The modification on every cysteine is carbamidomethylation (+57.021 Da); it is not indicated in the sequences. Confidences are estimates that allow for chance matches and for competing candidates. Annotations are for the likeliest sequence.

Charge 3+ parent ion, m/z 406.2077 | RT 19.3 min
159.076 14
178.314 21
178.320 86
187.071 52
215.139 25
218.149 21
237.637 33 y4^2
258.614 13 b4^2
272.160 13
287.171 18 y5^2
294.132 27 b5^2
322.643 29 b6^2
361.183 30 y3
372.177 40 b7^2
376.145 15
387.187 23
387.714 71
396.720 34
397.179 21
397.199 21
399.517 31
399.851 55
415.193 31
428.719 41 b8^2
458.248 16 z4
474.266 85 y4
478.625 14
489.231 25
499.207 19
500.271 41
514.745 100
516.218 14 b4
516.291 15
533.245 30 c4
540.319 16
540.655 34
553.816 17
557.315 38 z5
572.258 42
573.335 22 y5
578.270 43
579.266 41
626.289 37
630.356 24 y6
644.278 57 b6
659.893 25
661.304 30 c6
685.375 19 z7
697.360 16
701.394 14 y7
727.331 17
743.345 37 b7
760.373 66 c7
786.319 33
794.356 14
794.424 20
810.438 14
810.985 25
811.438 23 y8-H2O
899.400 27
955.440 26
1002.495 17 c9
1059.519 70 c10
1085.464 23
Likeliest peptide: HSYQAGVLEGR, almost certain, 99%
Mods: none
Mass error: +1.3 ppm
Share of listed intensity explained: 40%
Cleavages seen: 7 of 10
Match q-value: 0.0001
Neutral mass: 1215.601 Da
Order taken from the database: H1-Q4

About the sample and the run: Recorded for this sample: organism: Homo sapiens; method: Orbitrap Fusion Lumos, trypsin digest, EThcD. Cleaved with trypsin. Fragmentation method: EThcD.